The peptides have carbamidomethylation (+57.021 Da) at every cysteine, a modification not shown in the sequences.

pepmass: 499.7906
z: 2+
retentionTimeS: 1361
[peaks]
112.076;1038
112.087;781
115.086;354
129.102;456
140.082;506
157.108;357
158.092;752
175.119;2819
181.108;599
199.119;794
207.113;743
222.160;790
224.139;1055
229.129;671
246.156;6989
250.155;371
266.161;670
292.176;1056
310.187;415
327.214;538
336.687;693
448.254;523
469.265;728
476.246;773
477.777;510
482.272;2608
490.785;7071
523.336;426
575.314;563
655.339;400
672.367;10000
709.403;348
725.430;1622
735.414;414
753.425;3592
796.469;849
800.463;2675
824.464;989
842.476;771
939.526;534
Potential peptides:
- (ac)-RKPVTEAR	0.99
Chemical formula: C42H75N15O13 | Calculated monoisotopic mass: 997.5669 Da | Precursor error: -0.2 ppm | Intensity explained: 76% | From protein: Lactotransferrin (LTF, P02788) | Residues: 599-606 | Organism: Homo sapiens | Observed mass: 997.567 Da | Order not shown by the fragments: T5-E6
Assignments: 112.087 immonium R-NH3 | 157.108 y1-H2O+ | 158.092 y1-NH3+ | 175.119 y1+ | 199.119 b1+ | 229.129 y2-NH3+ | 246.156 y2+ | 310.187 b2-NH3+ | 327.214 b2+ | 336.687 y6++ | 476.246 y4+ | 490.785 parent-H2O++ | 523.336 b4+ | 575.314 y5+ | 655.339 y6-NH3+ | 672.367 y6+ | 725.430 a6+ | 735.414 b6-H2O+ | 753.425 b6+ | 796.469 a7+ | 800.463 y7+ | 824.464 b7+

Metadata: Sample from Homo sapiens. The sample was digested using trypsin. Fragmentation mode: HCD.